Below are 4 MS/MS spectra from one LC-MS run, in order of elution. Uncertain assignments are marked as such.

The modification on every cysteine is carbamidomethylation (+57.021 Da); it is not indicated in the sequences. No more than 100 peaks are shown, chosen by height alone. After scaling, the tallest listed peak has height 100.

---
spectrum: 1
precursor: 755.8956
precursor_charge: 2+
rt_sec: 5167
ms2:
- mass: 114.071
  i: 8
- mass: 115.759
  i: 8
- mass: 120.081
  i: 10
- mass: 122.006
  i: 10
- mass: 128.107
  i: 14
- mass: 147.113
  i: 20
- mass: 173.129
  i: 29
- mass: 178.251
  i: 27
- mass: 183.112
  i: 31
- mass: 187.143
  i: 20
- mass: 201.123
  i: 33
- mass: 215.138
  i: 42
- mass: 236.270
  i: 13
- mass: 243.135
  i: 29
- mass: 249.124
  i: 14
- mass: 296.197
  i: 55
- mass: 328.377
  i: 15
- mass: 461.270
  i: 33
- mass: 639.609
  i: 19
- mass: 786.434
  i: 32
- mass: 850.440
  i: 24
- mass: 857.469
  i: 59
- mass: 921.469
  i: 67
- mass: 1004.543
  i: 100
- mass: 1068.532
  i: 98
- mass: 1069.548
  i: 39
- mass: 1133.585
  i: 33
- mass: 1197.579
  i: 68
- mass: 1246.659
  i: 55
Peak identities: 147.113 [y1 +K]; 461.270 [y4 +NSI]; 850.440 [y7 +EM(+15.99)L]; 921.469 [y8 +A]; 1068.532 [y9 +F]; 1197.579 [y10 +E]; 201.123 [b2 +VT]; 786.434 [y7-CH4SO]; 857.469 [y8-CH4SO]; 1004.543 [y9-CH4SO]; 1133.585 [y10-CH4SO]; 1246.659 [y11-CH4SO]; 183.112 [b2-H2O]; 296.197 [b3-H2O]; 173.129 [a2]; 187.143 [int. TL-CO]; 215.138 [int. TL]; 243.135 [int. LE]; 120.081 [immonium F]
Candidates:
1. VTLEFAEM(+15.99)LNSIK, 0.99
PTMs: oxidation on M8
Precursor error: +1.2 ppm
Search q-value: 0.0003
Measured neutral mass: 1509.777 Da
Residues the ladder does not order: V1-T2, E7-L9, N10-I12

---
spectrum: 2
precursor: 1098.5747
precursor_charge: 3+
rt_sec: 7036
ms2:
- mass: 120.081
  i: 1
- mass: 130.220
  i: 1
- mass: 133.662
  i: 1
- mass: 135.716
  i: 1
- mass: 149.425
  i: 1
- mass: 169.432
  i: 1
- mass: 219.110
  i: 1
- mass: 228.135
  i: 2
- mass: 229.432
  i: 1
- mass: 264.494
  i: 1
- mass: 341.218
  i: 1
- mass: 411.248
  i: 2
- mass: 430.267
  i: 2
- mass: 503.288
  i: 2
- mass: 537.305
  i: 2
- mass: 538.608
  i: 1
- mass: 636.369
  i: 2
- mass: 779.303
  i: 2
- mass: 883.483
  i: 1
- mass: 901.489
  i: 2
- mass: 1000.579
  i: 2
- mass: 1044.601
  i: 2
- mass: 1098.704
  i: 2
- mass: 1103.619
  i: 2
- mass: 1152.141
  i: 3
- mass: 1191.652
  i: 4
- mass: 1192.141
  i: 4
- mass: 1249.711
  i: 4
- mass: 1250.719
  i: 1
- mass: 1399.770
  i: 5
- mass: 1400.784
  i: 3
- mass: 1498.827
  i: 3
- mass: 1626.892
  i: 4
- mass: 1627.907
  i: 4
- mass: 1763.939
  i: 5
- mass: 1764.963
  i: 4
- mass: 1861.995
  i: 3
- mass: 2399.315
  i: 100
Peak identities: 411.248 [y3 +HVR]; 1399.770 [y12]; 1498.827 [y13 +V]; 1626.892 [y14 +Q]; 1763.939 [y15 +H]; 2399.315 [y22]; 1249.711 [y23^2 +V]; 219.110 [b2 +AF]; 1191.652 [y22-NH3^2]; 779.303 [b7-NH3]; 228.135 [int. QV]; 537.305 [int. PPATGI]; 120.081 [immonium F]; 1400.784 [y12 iso1]; 1627.907 [y14 iso1]
Candidates:
1. AFDNYNAVPPATGIVHQVNLEYLASVVHVR, 0.90
PTMs: none
Precursor error: +0.9 ppm
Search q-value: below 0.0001
From protein: Aconitate hydratase A (acnA, P63433)
Taxon: Staphylococcus aureus
Measured neutral mass: 3292.702 Da
Residues the ladder does not order: A1-F2, D3-A7, P9-V15, N19-V27, H28-R30

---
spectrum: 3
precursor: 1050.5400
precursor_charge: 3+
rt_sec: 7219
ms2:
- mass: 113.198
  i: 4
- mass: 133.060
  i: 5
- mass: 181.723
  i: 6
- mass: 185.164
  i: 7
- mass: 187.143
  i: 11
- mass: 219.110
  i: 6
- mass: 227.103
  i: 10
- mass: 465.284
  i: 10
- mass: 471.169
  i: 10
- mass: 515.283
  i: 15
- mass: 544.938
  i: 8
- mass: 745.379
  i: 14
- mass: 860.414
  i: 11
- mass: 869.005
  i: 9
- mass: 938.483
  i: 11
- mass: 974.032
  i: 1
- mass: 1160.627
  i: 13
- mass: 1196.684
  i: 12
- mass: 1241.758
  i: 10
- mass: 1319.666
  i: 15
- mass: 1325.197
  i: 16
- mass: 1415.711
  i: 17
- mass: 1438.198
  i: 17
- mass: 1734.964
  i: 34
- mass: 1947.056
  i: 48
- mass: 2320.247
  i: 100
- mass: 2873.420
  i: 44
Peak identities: 1196.684 [y11]; 1734.964 [y16]; 1947.056 [y18 +PD]; 974.032 [y18^2]; 2320.247 [y21 +PYL]; 1160.627 [y21^2]; 185.164 [a2]; 227.103 [int. PE]; 471.169 [int. PEED]
Candidates:
1. IVPEEDM(+15.99)PYLPDGRPIDIMLNPLGVPSR, 0.60
Measured neutral mass: 3148.598 Da

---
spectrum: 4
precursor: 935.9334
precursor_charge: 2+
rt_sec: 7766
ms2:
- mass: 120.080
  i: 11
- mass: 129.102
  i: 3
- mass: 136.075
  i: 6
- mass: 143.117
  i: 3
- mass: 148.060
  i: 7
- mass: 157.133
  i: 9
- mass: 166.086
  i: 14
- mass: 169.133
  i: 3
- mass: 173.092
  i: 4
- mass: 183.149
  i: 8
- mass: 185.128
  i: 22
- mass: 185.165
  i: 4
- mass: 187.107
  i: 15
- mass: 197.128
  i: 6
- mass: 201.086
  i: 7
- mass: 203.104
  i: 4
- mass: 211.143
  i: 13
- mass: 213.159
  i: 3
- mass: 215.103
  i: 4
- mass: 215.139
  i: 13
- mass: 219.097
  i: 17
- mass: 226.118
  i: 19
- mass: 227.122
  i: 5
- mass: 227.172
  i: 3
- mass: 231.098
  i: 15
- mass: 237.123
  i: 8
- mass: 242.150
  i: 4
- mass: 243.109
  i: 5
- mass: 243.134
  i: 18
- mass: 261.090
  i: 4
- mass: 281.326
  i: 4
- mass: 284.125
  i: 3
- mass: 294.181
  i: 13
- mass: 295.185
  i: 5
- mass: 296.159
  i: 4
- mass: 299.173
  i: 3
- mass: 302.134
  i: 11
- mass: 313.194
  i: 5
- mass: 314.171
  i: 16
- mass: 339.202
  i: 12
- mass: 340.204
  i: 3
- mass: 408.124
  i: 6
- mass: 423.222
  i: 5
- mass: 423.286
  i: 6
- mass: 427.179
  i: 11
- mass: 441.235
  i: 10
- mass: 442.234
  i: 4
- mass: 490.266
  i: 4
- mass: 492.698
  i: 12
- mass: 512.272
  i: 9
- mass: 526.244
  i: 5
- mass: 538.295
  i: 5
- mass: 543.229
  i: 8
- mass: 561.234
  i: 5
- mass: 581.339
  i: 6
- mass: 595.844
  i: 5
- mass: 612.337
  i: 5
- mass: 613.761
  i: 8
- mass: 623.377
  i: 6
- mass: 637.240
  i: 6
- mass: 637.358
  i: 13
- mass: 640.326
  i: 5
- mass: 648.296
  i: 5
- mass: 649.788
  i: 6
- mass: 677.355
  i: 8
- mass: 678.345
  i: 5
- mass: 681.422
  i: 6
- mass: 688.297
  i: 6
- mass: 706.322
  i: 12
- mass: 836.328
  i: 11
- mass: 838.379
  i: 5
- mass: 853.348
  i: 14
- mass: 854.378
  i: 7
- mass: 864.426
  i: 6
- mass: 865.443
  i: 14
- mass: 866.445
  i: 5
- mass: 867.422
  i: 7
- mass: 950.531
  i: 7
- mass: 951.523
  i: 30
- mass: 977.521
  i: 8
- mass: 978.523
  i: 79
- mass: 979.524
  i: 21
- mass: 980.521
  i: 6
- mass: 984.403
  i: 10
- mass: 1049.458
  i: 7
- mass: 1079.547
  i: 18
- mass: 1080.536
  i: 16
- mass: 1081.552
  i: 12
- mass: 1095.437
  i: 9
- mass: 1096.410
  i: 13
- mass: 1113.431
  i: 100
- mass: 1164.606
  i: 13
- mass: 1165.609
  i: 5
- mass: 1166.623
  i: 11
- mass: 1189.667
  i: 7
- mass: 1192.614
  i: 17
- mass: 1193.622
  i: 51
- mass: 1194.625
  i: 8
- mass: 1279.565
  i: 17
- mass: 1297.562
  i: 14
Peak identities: 148.060 [y1 +E]; 219.097 [y2 +A]; 243.109 [b2 +QN]; 706.322 [b6]; 853.348 [b7 +M(+15.99)]; 984.403 [b8 +M]; 1113.431 [b9 +E]; 1297.562 [b11 +IA]; 201.086 [y2-H2O]; 314.171 [y3-H2O]; 561.234 [b5-NH3]; 688.297 [b6-H2O]; 836.328 [b7-NH3]; 1095.437 [b9-H2O]; 1096.410 [b9-NH3]; 1279.565 [b11-H2O]; 408.124 [int. M(+15.99)ME]; 120.080 [immonium F]
Candidates:
1. QNSFTQM(+15.99)MEIALEIAE, 0.99
PTMs: oxidation on M7
Precursor error: +1.8 ppm
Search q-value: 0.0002
Measured neutral mass: 1869.852 Da
Residues the ladder does not order: Q1-N2, S3-Q6, I10-A11, L12-I14

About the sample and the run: Sample from Staphylococcus aureus. Proteins were digested with trypsin. The instrument was Orbitrap Fusion Lumos.